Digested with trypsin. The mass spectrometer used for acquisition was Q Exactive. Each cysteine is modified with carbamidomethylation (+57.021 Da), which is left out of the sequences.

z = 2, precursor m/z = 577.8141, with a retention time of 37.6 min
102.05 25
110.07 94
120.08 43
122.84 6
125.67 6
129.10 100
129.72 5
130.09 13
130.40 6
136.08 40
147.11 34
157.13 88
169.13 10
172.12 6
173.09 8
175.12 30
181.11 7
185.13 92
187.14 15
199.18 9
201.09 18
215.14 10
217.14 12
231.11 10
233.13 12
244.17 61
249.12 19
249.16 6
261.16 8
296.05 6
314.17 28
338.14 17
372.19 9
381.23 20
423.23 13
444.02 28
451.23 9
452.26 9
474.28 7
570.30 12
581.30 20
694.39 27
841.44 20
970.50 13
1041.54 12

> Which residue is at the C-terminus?
Lysine (K).

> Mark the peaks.
147.11 = y1 +K, 244.17 = y2 +P, 381.23 = y3 +H, 452.26 = y4 +A, 581.30 = y5 +E, 694.39 = y6 +L, 970.50 = y8 +EF, 1041.54 = y9 +A, 185.13 = b2 +IA, 314.17 = b3 +E, 129.10 = y1-H2O, 130.09 = y1-NH3, 157.13 = a2, 173.09 = internal AE-CO, 201.09 = internal AE, 338.14 = internal EAH, 451.23 = internal LEAH, 102.05 = Imm-E, 110.07 = Imm-H, 120.08 = Imm-F

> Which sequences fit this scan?
- IAEFLEAHPK [0.99]

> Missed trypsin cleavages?
Count: 0.